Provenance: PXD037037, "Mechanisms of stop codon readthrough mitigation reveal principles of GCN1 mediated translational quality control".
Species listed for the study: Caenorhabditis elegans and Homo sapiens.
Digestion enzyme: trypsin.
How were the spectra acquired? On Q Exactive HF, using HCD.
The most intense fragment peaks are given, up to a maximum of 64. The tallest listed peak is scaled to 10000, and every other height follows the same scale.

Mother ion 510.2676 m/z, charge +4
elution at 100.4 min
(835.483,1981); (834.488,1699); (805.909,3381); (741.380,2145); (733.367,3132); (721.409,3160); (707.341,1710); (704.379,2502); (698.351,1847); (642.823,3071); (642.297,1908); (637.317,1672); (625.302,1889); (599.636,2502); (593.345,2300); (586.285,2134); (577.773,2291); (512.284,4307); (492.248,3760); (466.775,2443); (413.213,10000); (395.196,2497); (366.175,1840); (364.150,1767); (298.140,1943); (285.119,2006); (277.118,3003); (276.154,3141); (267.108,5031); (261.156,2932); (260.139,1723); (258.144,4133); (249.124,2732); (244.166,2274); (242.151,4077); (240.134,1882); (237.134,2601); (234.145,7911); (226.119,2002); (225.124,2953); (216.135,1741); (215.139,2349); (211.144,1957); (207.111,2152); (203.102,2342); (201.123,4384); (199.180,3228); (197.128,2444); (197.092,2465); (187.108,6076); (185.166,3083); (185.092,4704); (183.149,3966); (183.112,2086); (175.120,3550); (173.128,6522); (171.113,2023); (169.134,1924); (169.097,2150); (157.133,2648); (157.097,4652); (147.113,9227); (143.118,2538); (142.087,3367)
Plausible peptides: {"LQK(cm)EVDRLEDELVHEK": "favoured"}
Peaks accounted for: y1 (147.113), y3^2 (207.111), b2-NH3 (225.124), b2 (242.151), y2-H2O (258.144), y2 (276.154), int. VHE (366.175), y3-H2O (395.196), y3 (413.213), y4 (512.284), y14^3 (599.636), b10^2 (642.823), b11-H2O^2 (698.351), b11^2 (707.341), y12^2 (741.380), y13^2 (805.909)